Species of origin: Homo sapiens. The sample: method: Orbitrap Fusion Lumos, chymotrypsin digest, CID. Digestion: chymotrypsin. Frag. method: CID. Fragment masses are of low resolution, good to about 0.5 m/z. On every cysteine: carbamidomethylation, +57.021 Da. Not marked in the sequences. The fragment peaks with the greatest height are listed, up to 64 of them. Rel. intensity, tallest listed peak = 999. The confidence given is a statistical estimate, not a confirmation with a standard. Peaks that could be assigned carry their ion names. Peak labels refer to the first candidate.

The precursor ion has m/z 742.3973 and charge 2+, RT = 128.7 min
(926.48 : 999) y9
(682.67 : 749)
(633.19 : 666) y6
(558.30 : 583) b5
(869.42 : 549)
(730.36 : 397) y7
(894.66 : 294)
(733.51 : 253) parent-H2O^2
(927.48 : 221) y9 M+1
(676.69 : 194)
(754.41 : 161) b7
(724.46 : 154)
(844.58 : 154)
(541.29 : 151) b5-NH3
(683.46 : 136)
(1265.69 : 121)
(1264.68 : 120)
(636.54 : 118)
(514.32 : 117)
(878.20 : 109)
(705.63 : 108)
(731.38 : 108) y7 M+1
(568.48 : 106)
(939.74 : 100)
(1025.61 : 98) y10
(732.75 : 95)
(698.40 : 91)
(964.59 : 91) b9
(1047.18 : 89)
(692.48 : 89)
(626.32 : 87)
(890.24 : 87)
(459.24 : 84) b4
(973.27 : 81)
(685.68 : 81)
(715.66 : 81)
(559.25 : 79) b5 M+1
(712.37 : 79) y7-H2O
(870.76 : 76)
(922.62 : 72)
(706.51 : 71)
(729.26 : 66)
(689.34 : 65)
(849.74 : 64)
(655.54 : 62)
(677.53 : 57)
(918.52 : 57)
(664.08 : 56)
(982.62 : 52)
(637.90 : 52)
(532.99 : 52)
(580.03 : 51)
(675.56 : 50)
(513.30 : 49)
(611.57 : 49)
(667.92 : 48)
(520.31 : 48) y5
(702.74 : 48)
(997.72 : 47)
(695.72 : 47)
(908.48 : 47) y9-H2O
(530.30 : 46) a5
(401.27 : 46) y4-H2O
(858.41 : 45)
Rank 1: CANLVPVPITN(deam)ATL
Estimated confidence: probable, 90%
Not ruled out: none close
Chemical formula: C65H110N16O21S
Monoisotopic mass: 1482.7752 Da
Matched intensity: 45%
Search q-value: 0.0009
Precursor neutral mass: 1482.780 Da
Residues whose order the peaks leave open: C1-L4, P6-V7, T10-L14